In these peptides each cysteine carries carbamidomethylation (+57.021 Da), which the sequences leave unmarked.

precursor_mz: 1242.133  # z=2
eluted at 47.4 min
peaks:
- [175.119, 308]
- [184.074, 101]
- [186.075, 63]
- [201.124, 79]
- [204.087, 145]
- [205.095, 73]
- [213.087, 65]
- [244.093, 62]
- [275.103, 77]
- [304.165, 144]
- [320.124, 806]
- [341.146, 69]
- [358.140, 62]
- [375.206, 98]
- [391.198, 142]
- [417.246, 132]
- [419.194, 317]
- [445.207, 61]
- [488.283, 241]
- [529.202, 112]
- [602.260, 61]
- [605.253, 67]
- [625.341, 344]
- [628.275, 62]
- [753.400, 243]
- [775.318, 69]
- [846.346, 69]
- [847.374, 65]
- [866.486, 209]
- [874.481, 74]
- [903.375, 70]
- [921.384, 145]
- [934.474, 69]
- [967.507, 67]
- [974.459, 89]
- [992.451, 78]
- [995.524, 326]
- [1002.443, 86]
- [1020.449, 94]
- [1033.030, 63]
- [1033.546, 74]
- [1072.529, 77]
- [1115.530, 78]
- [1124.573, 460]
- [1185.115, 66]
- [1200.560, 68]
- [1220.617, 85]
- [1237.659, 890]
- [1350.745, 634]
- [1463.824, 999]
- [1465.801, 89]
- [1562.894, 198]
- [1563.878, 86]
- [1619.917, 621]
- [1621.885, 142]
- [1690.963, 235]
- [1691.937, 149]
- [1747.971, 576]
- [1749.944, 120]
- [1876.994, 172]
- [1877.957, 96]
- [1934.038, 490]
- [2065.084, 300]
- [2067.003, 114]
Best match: DGFVMGEGAGVLILEELQHALER
Confidence: firm, 99%
Also possible: -
Mods: none
Chemical formula: C109H175N29O35S
Monoisotopic mass: 2482.2526 Da
Protein: 3-oxoacyl-[acyl-carrier-protein] synthase (M513_12641, A0A085N3R4)
Protein positions: 242-264
Observed mass: 2482.251 Da
Residues whose order the peaks leave open: D1-F3
Interpreted peaks:
ion	m/z
y1	175.119
y2	304.165
y3	417.246
y4	488.283
y5	625.341
y6	753.400
y7	866.486
y8	995.524
y9	1124.573
y10	1237.659
y11	1350.745
y12	1463.824
y13	1562.894
y14	1619.917
y15	1690.963
y16	1747.971
y16++	874.481
y17	1876.994
y18	1934.038
y19	2065.084
y19++	1033.030
b3	320.124
b4	419.194
b10	921.384
b11	1020.449
b20	2067.003
y10-NH3	1220.617
b8-H2O	775.318
b9-H2O	846.346
b10-H2O	903.375
b11-H2O	1002.443
b12-H2O	1115.530
a4	391.198
a11	992.451
GEG internal	244.093

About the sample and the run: The specimen is from Trichuris suis. The proteins were cleaved with trypsin. Instrument = Q Exactive.